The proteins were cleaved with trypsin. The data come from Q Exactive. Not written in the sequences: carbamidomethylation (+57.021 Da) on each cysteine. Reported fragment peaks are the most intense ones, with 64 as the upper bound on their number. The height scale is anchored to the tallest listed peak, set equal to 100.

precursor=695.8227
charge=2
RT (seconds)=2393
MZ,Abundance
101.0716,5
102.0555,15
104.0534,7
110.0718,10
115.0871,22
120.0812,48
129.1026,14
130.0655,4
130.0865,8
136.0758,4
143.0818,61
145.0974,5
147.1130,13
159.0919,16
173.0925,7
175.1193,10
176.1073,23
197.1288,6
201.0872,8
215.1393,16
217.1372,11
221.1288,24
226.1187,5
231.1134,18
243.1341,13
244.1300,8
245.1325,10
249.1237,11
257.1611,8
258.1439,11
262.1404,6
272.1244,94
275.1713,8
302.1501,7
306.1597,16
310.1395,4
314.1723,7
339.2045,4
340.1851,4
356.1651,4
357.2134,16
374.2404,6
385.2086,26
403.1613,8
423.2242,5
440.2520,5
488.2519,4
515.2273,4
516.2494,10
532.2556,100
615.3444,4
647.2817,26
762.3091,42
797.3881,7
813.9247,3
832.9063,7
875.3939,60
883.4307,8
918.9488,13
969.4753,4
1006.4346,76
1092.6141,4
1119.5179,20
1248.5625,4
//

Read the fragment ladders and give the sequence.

Precursor record: m/z 695.8227 | charge 2+ | neutral mass 1389.631 Da.

y ions in order from the C-terminus, measured from water plus a proton (19.018):
y1 175.1193: +156.1015 = R
y2 306.1597: +131.0404 = M
y4 532.2556: +226.0959 = perhaps E + P (order unknown)
y5 647.2817: +115.0261 = D
y6 762.3091: +115.0274 = D
y7 875.3939: +113.0848 = L/I
y8 1006.4346: +131.0407 = M
y9 1119.5179: +113.0833 = L/I
y10 1248.5625: +129.0446 = E
Step from the final y ion to the whole peptide (MH+): 142.08 = maybe A + A

b ladder from the N-terminus, baseline proton = 1.007:
b2 143.0818: +142.0745 = maybe A + A
b3 272.1244: +129.0426 = E
b4 385.2086: +113.0842 = L/I
b5 516.2494: +131.0408 = M

Result: {142.0745}ELMLDD{226.0959}MR, incomplete where a mass is shown. L stands for leucine or isoleucine, which have the same mass.

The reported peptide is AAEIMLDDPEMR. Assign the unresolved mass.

AA weighs 142.074, for the gap of 142.0745.
PE weighs 226.095, for the gap of 226.0959.
Total: 1389.627 Da calculated, 1389.631 Da from the precursor.

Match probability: 99%
Peak labels: 102.0555 imm(E) | 104.0534 imm(M) | 115.0871 a2+ | 143.0818 b2+ | 173.0925 int. AE-CO | 175.1193 y1+ | 201.0872 int. AE | 215.1393 int. EI-CO | 217.1372 int. IM-CO | 243.1341 int. EI | 244.1300 a3+ | 245.1325 int. IM | 272.1244 b3+ | 306.1597 y2+ | 314.1723 int. AEI | 357.2134 a4+ | 385.2086 b4+ | 488.2519 a5+ | 515.2273 y4-NH3+ | 516.2494 b5+ | 532.2556 y4+ | 647.2817 y5+ | 762.3091 y6+ | 875.3939 y7+ | 1006.4346 y8+ | 1119.5179 y9+ | 1248.5625 y10+